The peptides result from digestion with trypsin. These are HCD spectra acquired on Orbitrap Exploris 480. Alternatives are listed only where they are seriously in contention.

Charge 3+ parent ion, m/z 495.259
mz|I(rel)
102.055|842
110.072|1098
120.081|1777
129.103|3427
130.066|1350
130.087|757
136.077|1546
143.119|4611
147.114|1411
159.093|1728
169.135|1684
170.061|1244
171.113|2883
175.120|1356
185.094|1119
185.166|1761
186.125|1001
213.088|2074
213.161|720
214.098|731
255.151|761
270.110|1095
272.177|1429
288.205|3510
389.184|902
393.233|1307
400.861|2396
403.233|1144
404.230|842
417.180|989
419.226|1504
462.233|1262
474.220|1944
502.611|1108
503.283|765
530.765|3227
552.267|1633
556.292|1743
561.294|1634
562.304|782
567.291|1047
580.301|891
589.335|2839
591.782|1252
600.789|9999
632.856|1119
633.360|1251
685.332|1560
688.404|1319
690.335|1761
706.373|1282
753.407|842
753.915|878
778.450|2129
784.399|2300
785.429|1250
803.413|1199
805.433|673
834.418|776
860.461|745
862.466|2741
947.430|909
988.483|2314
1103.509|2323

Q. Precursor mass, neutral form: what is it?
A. The calculation (m/z − 1.00728) × 3 returns 1482.755 Da.

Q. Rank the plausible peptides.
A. LGLPDGFVEHGSQK (confident, 99%)

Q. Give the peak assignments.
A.
Imm-E 102.055
Imm-H 110.072
Imm-F 120.081
y1-H2O 129.103
y1-NH3 130.087
a2 143.119
y1 147.114
b2 171.113
int PDG 270.110
y11 3+ 400.861
int PDGF 417.180
y4 419.226
y10 2+ 552.267
y5 556.292
y11-H2O 2+ 591.782
y11 2+ 600.789
y6 685.332
y7 784.399
y9 988.483
y10 1103.509